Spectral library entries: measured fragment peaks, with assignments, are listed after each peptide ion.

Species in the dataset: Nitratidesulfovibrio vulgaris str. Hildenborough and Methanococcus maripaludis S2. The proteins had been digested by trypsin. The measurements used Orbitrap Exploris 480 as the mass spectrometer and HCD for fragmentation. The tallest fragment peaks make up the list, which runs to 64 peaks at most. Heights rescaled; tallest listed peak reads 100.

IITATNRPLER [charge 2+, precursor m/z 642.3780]
110.072	22	?
112.088	7	imm. R-NH3
129.103	28	?
147.114	8	?
158.094	7	y1-NH3
159.114	52	?
175.120	100	y1
185.130	10	?
187.109	27	?
199.181	82	a2
200.141	13	?
227.177	32	b2
272.173	9	?
275.210	8	?
328.226	10	b3
359.245	8	?
417.724	7	?
476.218	14	?
476.719	15	?
499.218	7	?
514.299	30	y4
520.786	15	y9-NH3²⁺
527.206	8	?
529.295	19	y9²⁺
536.793	9	?
537.291	18	?
556.279	8	?
560.267	8	?
560.767	16	?
566.738	8	?
569.266	46	?
569.765	70	?
577.290	9	?
585.840	13	y10²⁺
606.282	9	?
615.353	9	?
620.369	46	?
624.301	19	?
625.353	9	?
632.795	19	?
633.383	40	p-H2O²⁺
633.874	41	p-NH3²⁺
634.365	13	?
715.647	24	?
715.979	31	?
716.298	20	?
761.336	7	?
767.430	11	y6-NH3
768.405	15	?
770.463	19	b7
868.468	31	y7-NH3
939.508	19	y8-NH3
951.412	30	?
953.444	7	?
997.558	12	?
998.593	8	?
1040.555	92	y9-NH3
1056.510	10	?
1057.567	12	y9
1058.543	7	?
1081.656	16	?
1109.637	67	b10
1127.662	16	?
1153.635	8	y10-NH3
Confidence in the match: very high

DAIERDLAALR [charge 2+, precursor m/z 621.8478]
110.072	4	?
120.081	7	?
129.103	12	?
136.076	5	?
147.114	5	?
157.134	4	internal AI-CO
158.093	6	y1-NH3
159.078	6	a2
171.077	3	?
175.120	39	y1
185.130	4	internal AI
185.165	3	?
187.072	7	b2
201.125	3	?
219.080	9	?
243.136	3	internal IE
244.095	4	?
247.076	9	?
271.178	7	y2-NH3
300.156	5	b3
342.216	4	y3-NH3
346.144	5	?
359.243	4	y3
407.750	19	y7²⁺
417.181	3	?
430.279	6	y4
472.271	3	y8²⁺
505.238	3	?
520.302	4	y9-NH3²⁺
528.816	4	y9²⁺
543.365	25	y5
564.332	100	y10²⁺
585.301	6	b5
591.341	4	?
600.835	6	?
603.309	4	?
604.326	3	?
612.844	10	p-H2O²⁺
613.334	27	p-NH3²⁺
628.346	4	?
657.296	4	?
658.395	13	y6
700.328	19	b6
728.331	7	?
753.455	4	?
753.951	4	?
786.422	3	?
789.478	4	?
797.467	9	y7-NH3
813.418	4	b7
824.983	3	?
827.399	7	?
882.497	4	?
884.451	10	b8
898.440	10	?
908.501	3	?
926.512	23	y8-NH3
955.489	27	b9
997.508	4	?
1000.556	4	?
1039.594	5	y9-NH3
1040.581	14	a10
1068.572	22	b10
1086.587	5	?
Confidence in the match: very high

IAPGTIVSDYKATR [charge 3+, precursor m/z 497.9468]
110.072	17	?
120.081	64	?
129.103	51	?
136.076	16	imm. Y
147.113	12	?
155.082	23	?
157.134	40	a2
169.134	12	?
175.120	18	y1
177.103	100	?
185.129	27	b2
185.164	13	?
187.145	17	?
205.098	26	?
215.140	20	?
238.119	11	internal PGT-H2O
254.151	14	?
256.130	25	internal PGT
304.162	39	?
319.686	55	y5²⁺
323.209	21	?
341.221	12	?
347.205	32	y3
351.205	15	?
369.216	18	internal PGTI
392.208	26	?
392.711	48	?
420.715	13	y7²⁺
421.231	34	?
430.242	24	?
430.568	33	?
436.571	100	y12³⁺
440.739	14	?
441.237	36	?
449.742	15	?
470.247	26	y8²⁺
475.303	17	y4
479.245	15	?
480.259	12	?
489.265	14	?
523.276	33	?
526.789	20	y9²⁺
544.283	12	?
545.326	19	?
547.287	13	?
571.285	19	?
577.315	20	y10²⁺
579.816	31	?
605.827	63	y11²⁺
635.335	31	?
638.364	21	y5
644.338	55	?
646.351	16	?
654.350	54	y12²⁺
670.341	17	?
718.354	32	?
753.389	14	y6
781.403	16	?
784.411	17	?
840.422	69	y7
846.447	20	?
898.477	35	?
939.492	53	y8
1052.568	13	y9
Confidence in the match: very high